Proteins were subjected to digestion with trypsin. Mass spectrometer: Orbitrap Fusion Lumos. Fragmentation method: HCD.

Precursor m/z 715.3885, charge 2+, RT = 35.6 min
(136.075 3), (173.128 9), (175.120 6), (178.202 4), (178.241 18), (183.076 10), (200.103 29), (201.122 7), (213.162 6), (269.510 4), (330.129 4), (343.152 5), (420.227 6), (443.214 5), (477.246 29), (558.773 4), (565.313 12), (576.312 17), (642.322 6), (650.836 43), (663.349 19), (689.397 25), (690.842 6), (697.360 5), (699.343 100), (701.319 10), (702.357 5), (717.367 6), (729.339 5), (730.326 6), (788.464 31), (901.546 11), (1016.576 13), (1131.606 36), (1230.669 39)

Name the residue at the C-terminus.
Arginine, symbol R.

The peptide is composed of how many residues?
It contains 14 residues.

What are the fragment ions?
y1+ +R at 175.120 | y4+ +GST at 420.227 | y5+ +G at 477.246 | y6+ +V at 576.312 | y7+ +L at 689.397 | y8+ +V at 788.464 | y9+ +I at 901.546 | y10+ +D at 1016.576 | y11+ +D at 1131.606 | y12+ +V at 1230.669 | b2+ +AQ at 200.103 | b2-NH3+ at 183.076 | internal-IV at 213.162 | internal-VDD at 330.129 | internal-VDDI at 443.214

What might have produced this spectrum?
AQVDDIVLVGGSTR [firm, 99%]

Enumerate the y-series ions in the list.
y1, y4, y5, y6, y7, y8, y9, y10, y11 and y12.